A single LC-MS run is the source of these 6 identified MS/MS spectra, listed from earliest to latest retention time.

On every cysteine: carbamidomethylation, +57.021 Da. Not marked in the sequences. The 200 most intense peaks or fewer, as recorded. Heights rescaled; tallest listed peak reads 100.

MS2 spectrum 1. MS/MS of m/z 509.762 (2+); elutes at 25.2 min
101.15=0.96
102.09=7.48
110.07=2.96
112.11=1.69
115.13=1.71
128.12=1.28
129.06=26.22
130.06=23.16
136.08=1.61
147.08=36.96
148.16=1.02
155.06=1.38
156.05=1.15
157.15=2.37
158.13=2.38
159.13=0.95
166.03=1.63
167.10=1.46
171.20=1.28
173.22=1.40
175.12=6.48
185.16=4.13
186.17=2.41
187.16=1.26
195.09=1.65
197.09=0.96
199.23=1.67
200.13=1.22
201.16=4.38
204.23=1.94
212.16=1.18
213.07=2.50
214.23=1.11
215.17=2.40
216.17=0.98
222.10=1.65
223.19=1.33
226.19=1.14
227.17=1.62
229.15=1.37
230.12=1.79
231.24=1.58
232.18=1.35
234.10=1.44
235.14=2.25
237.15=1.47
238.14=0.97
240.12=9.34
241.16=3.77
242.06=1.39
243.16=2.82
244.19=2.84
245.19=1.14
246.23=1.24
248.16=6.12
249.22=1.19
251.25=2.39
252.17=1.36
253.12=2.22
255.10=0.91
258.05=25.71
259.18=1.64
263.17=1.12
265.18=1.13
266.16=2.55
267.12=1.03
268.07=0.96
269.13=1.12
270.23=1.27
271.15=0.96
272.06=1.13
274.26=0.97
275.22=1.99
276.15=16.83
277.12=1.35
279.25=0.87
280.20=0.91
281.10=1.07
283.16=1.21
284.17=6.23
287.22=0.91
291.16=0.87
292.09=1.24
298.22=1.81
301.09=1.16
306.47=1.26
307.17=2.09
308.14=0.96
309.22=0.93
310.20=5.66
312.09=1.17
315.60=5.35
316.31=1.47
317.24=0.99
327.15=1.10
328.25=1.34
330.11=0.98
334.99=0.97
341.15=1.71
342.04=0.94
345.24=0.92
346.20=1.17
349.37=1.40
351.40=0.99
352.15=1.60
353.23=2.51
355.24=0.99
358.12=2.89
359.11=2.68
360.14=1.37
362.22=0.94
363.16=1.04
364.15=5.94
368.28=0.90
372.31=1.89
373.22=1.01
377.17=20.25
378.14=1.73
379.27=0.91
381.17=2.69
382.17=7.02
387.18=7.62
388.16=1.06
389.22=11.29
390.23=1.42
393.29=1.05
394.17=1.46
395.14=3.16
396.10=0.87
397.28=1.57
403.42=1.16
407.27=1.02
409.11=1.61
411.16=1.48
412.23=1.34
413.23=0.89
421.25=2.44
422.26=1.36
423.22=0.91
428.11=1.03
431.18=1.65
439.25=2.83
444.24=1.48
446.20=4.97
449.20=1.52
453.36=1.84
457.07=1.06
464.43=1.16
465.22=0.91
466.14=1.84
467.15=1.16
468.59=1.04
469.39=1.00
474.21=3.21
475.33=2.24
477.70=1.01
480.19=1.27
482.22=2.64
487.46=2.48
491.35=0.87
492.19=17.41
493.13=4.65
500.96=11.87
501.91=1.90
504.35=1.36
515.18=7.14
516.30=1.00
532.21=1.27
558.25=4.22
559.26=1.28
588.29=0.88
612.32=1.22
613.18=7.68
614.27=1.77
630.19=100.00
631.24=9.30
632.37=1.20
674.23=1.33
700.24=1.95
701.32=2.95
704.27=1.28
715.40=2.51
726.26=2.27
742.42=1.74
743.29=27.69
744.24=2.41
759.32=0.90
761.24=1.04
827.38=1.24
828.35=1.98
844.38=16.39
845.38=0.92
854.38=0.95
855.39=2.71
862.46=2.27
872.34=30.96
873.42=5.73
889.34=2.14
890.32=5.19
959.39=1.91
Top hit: RTEQDIEK (99%)
Chemical formula: C41H71N13O17
Backbone bonds with an ion: 6 of 7
Residues whose order the peaks leave open: R1-T2
What each peak is: 630.19 (b5); 147.08 (y1); 872.34 (b7); 743.29 (b6); 129.06 (a1 or y1-H2O); 258.05 (b2); 276.15 (y2); 844.38 (y7-H2O or a7); 500.96 (precursor-H2O++); 389.22 (y3); 240.12 (b2-H2O); 631.24 (b5 13C); 613.18 (b5-NH3); 387.18 (b3); 515.18 (b4); 873.42 (b7 13C); 855.39 (b7-NH3); 381.17 (y6++); 726.26 (b6-NH3); 390.23 (y3 13C); 388.16 (b3 13C); 516.30 (b4 13C)

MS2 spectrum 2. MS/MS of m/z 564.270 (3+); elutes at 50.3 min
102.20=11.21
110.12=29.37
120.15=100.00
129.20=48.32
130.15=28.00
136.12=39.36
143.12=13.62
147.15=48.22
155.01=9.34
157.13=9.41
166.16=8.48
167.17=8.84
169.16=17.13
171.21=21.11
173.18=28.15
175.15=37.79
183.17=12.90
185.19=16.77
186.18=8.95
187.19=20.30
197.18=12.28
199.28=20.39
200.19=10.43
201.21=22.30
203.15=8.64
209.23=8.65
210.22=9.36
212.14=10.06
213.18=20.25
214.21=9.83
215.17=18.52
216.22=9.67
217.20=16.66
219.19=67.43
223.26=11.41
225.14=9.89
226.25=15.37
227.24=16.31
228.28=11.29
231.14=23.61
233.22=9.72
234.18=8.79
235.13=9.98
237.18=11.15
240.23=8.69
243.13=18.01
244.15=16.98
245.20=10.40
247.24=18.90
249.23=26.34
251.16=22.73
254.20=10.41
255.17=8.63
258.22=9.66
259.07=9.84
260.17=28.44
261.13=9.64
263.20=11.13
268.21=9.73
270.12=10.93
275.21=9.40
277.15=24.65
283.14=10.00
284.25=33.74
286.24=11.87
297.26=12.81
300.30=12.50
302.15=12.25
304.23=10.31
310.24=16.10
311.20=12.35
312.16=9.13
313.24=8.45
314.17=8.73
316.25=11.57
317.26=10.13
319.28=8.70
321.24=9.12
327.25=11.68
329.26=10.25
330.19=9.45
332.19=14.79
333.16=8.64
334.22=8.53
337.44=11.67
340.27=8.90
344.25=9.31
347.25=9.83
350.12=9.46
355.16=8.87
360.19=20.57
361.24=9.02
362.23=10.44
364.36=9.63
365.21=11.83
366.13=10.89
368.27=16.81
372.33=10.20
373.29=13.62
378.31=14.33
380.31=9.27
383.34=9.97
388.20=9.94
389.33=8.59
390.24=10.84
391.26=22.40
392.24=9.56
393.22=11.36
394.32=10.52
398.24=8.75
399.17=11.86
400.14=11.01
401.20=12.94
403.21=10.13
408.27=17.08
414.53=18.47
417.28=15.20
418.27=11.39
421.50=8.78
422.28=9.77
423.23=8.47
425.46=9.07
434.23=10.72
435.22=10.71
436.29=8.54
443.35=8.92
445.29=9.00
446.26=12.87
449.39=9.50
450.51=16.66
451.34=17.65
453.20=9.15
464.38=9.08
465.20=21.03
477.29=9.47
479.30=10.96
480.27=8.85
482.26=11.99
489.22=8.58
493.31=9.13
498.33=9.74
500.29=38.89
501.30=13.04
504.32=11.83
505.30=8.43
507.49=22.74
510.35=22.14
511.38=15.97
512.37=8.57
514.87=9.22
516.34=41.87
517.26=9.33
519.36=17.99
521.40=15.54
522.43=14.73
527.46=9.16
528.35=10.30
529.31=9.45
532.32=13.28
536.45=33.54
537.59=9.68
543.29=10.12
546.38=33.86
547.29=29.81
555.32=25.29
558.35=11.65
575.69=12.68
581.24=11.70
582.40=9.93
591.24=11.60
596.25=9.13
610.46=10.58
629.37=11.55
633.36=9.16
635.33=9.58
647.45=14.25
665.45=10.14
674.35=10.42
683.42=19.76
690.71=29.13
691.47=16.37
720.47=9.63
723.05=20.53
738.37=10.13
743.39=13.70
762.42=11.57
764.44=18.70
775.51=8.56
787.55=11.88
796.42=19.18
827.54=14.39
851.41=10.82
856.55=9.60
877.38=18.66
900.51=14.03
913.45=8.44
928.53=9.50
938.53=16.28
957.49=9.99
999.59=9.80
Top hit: VFDDEM[Oxidation]YQHHLIK (99%)
Chemical formula: C76H111N19O23S
Backbone bonds with an ion: 10 of 12
Taxon: Salmonella phage
Residues whose order the peaks leave open: V1-F2, E5-M6
What each peak is: 120.15 (imm. F); 219.19 (a2); 129.20 (y1-H2O); 147.15 (y1); 136.12 (imm. Y); 110.12 (imm. H); 260.17 (y2); 510.35 (y4); 247.24 (b2); 938.53 (y7); 647.45 (y5); 373.29 (y3); 362.23 (b3); 477.29 (b4); 775.51 (y6)

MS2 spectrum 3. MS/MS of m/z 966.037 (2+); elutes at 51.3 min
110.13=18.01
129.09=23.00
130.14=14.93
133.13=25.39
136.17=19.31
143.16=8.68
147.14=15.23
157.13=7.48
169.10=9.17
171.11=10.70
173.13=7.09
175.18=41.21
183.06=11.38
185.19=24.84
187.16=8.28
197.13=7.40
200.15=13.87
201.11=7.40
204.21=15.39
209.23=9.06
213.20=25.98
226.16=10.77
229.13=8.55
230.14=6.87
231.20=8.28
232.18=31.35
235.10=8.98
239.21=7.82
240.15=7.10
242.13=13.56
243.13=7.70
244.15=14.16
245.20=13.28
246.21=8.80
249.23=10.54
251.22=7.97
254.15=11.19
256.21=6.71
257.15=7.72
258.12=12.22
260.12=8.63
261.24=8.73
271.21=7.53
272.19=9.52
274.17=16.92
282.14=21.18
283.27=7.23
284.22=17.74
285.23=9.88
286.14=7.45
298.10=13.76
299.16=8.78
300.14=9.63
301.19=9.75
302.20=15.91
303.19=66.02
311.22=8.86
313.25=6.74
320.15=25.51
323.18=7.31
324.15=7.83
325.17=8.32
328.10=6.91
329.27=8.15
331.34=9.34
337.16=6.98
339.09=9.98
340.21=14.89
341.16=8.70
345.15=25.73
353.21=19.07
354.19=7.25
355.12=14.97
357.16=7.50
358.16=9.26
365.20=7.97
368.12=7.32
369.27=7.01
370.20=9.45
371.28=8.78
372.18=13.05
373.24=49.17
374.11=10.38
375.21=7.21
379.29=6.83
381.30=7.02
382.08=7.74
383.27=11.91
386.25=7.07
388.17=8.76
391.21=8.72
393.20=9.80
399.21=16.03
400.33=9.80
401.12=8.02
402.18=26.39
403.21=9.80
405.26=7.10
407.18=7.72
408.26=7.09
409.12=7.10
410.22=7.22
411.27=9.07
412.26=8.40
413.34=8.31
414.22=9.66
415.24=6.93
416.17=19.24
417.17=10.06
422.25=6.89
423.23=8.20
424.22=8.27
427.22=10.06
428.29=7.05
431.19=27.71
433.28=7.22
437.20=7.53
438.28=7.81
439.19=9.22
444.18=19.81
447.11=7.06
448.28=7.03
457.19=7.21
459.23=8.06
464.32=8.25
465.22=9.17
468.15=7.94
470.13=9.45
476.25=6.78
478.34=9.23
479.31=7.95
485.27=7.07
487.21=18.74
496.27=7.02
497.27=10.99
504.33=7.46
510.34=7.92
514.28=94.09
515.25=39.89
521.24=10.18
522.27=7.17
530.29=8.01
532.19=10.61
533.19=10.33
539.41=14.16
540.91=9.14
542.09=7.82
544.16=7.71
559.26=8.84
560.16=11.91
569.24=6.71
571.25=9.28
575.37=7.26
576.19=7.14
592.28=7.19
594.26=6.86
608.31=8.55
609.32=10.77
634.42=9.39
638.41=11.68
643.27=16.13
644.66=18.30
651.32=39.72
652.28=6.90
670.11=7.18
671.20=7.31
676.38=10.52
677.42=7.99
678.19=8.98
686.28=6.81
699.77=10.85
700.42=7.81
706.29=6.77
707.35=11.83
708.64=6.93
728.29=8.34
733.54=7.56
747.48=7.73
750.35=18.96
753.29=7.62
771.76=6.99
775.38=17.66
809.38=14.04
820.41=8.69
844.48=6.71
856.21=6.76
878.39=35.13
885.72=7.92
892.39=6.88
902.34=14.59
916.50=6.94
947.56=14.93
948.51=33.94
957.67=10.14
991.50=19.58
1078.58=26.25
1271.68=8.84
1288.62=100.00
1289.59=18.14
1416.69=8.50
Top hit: VLCAAQPLSIQVHPNKR (99%)
Chemical formula: C84H143N27O23S
Backbone bonds with an ion: 14 of 16
Residues whose order the peaks leave open: P7-L8, P14-N15
What each peak is: 1288.62 (y11); 514.28 (y4); 303.19 (y2); 373.24 (b3); 175.18 (y1); 651.32 (y5); 878.39 (y7); 1078.58 (y9); 213.20 (b2); 345.15 (a3); 185.19 (a2); 444.18 (b4); 991.50 (y8); 416.17 (a4); 750.35 (y6); 487.21 (a5); 1289.59 (y11 13C); 110.13 (imm. H); 643.27 (b6); 399.21 (y3-H2O); 355.12 (b3-H2O); 497.27 (b5-H2O or y4-NH3); 374.11 (b3 13C); 1271.68 (y11-NH3); 1416.69 (y12); 157.13 (y1-H2O); 916.50 (y16++); 652.28 (y5 13C)

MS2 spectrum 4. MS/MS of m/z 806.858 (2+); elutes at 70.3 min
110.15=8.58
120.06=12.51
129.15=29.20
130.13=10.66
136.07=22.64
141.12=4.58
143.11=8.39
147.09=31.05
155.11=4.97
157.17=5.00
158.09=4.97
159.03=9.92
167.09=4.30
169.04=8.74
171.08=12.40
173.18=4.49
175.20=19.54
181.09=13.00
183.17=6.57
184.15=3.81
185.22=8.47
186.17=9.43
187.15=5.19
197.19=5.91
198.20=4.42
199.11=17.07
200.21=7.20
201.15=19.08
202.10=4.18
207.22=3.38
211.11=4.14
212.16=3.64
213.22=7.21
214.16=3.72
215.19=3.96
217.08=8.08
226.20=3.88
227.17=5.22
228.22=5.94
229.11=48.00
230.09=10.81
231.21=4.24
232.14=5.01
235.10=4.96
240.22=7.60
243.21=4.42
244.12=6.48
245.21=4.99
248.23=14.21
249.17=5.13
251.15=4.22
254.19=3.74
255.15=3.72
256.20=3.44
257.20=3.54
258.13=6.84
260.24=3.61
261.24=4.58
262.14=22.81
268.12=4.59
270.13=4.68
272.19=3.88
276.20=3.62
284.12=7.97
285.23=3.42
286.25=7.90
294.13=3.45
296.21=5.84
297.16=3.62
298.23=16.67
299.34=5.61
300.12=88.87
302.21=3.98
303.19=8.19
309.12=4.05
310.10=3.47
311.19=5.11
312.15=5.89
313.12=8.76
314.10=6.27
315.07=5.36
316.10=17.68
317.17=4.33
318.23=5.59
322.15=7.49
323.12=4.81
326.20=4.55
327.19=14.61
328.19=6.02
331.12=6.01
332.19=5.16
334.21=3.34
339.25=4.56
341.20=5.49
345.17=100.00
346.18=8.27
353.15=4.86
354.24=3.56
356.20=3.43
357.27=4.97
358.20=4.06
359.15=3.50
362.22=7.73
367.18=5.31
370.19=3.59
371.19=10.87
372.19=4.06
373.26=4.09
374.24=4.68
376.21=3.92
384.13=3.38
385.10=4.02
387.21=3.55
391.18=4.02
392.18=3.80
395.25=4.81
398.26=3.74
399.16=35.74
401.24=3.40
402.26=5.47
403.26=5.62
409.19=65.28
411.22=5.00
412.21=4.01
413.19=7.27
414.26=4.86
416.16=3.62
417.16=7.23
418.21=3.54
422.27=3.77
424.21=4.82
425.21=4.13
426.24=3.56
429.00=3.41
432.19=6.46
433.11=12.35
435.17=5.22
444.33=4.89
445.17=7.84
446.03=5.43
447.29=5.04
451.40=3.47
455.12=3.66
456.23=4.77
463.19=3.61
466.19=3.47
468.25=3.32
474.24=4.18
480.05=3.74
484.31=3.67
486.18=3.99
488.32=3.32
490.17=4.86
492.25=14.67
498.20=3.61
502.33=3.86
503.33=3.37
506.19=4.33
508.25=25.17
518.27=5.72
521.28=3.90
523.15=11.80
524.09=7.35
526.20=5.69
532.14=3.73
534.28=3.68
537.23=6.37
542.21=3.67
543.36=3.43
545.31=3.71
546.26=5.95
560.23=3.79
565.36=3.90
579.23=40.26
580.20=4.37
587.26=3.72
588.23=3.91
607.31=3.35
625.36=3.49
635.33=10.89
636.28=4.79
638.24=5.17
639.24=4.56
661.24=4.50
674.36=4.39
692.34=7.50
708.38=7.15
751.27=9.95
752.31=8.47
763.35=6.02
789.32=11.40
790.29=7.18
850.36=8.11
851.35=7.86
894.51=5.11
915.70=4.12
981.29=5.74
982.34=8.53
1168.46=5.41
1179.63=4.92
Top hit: NDTDWMVLDQYGR (90%)
Chemical formula: C69H101N19O24S
Backbone bonds with an ion: 8 of 12
Taxon: Salmonella phage
Residues whose order the peaks leave open: N1-T3, D4-M6
What each peak is: 136.07 (imm. Y); 175.20 (y1); 523.15 (y4); 751.27 (y6); 159.03 (imm. W); 313.12 (b3-H2O); 303.19 (a3); 850.36 (y7); 763.35 (b6); 331.12 (b3); 638.24 (y5); 232.14 (y2); 395.25 (y3)

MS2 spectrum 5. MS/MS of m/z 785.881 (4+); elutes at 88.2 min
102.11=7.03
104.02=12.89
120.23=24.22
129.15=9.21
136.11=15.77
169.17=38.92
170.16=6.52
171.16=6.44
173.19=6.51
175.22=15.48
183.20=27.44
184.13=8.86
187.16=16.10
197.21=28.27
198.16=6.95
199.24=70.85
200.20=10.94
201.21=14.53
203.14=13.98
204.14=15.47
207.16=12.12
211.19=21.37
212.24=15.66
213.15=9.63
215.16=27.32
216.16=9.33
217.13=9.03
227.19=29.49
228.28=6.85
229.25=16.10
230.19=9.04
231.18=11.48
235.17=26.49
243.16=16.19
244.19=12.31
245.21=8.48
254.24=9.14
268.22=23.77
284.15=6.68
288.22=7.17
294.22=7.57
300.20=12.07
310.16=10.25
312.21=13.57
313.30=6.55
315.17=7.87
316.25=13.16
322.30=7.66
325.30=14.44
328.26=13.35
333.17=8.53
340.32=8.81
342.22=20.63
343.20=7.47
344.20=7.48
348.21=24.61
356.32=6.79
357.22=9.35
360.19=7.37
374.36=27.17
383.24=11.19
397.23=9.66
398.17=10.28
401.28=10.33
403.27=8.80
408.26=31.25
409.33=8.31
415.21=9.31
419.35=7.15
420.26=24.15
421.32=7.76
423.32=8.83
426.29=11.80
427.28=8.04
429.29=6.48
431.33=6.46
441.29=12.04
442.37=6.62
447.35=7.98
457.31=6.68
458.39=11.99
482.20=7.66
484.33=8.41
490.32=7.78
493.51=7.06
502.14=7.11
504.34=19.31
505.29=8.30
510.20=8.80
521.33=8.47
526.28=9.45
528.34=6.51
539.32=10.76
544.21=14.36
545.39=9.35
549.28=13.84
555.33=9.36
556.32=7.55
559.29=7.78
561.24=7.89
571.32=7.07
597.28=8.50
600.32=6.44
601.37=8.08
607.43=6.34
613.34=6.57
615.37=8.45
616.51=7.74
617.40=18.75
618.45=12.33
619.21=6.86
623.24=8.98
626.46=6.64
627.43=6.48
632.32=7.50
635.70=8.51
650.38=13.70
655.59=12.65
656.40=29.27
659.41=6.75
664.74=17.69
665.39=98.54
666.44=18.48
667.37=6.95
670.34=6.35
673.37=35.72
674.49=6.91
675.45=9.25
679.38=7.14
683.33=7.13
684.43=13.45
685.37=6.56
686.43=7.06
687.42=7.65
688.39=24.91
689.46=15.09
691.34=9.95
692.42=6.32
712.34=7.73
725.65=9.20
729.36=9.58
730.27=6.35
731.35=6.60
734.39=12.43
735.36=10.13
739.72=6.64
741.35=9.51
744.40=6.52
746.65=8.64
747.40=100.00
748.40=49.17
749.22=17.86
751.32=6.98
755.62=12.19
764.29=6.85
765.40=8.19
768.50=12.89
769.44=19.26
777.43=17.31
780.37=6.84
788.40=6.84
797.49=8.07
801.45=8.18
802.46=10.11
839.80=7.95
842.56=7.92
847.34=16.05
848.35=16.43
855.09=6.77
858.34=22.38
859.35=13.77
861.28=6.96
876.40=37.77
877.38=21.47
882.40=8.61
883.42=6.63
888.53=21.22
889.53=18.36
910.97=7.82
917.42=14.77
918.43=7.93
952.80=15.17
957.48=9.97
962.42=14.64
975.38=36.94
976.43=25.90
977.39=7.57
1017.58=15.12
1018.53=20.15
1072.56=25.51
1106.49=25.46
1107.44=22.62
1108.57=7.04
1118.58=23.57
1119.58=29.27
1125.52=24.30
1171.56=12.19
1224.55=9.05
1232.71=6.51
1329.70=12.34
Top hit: LIDYGFHAPTM[Oxidation]SFPVAGTLMVEPTESEGK (95%)
Chemical formula: C141H214N32O45S2
Backbone bonds with an ion: 16 of 28
Residues whose order the peaks leave open: Y4-A8, P9-S12, F13-P14, V15-A16, T18-L19, G28-K29
What each peak is: 747.40 (y7); 199.24 (a2); 748.40 (y7 13C); 876.40 (y8); 975.38 (y9); 227.19 (b2); 976.43 (y9 13C); 1106.49 (y10); 420.26 (y4); 1107.44 (y10 13C); 877.38 (y8 13C); 342.22 (b3); 187.16 (y2-NH3); 136.11 (imm. Y); 204.14 (y2); 917.42 (b8); 549.28 (y5); 650.38 (y6); 104.02 (imm. M); 957.48 (y9-H2O); 691.34 (b6-H2O); 729.36 (y7-H2O); 675.45 (b12++); 129.15 (y1-H2O); 882.40 (b16++); 333.17 (y3); 797.49 (b14++); 918.43 (b8 13C); 315.17 (y3-H2O); 910.97 (b17++); 421.32 (y4 13C)

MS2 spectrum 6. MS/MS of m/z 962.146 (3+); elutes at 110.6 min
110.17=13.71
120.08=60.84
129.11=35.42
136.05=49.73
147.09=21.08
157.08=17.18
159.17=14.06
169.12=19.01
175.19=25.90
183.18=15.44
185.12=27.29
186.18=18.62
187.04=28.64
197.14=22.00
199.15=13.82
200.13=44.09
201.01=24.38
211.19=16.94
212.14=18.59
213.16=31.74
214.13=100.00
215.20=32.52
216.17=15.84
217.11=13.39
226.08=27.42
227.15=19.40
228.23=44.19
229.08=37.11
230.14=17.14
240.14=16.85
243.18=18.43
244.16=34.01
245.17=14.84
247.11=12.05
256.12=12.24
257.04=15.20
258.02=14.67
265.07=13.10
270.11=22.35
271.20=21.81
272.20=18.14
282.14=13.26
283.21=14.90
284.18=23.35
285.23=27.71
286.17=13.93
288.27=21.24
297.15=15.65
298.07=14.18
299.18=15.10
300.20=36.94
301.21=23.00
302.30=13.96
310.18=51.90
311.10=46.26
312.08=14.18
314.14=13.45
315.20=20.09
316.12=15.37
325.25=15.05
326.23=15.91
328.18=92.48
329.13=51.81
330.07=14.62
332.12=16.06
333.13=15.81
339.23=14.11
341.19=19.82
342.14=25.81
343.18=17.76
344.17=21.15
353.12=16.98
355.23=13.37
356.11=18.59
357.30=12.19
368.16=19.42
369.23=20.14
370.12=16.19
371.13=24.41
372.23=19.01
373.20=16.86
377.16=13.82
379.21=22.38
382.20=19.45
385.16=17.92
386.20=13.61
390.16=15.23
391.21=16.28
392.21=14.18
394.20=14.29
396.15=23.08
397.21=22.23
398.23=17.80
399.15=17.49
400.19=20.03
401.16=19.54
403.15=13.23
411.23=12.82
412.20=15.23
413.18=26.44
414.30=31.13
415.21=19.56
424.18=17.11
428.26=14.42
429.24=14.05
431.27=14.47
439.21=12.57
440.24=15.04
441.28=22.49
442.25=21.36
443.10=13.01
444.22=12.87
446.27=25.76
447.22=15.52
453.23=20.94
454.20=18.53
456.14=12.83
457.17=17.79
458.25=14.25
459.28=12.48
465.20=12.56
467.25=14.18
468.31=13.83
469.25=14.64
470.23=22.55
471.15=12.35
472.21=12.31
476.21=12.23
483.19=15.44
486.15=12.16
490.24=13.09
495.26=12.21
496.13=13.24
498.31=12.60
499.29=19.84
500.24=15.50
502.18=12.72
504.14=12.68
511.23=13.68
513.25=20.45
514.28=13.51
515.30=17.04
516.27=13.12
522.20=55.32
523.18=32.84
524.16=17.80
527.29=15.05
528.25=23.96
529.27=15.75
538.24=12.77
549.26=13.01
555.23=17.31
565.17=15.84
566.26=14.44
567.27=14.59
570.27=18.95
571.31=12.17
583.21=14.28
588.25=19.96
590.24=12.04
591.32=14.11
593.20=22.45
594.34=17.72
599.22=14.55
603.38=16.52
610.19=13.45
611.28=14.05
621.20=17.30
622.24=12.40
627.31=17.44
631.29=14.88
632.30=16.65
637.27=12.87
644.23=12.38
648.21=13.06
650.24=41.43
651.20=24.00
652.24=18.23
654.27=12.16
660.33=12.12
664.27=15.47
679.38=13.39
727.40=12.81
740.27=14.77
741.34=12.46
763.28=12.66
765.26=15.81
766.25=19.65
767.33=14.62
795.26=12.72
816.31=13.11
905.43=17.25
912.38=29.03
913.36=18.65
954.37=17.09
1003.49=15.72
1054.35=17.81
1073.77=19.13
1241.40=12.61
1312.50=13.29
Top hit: VNNIGEIAAAGADMFVAGSAIFDKPDYK (90%)
Chemical formula: C129H198N32O41S
Backbone bonds with an ion: 14 of 27
Residues whose order the peaks leave open: V1-N2, A8-M14, F15-I21
What each peak is: 214.13 (b2); 328.18 (b3); 120.08 (imm. F); 522.20 (y4); 310.18 (y2); 136.05 (imm. Y); 650.24 (y5); 300.20 (a3); 129.11 (y1-H2O); 213.16 (y3++); 912.38 (y7); 441.28 (b4); 147.09 (y1); 913.36 (y7 13C); 627.31 (b6); 765.26 (y6); 664.27 (b14++); 740.27 (b7); 498.31 (b5)

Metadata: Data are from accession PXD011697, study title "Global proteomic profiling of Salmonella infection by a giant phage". Species sampled: Salmonella phage SPN3US. Sample conditions: material: cells; medium: M9CA medium with glucose. Proteolysis was carried out with trypsin. Analysis was carried out on Orbitrap Fusion Lumos. Fragment m/z values are accurate only to about 0.5.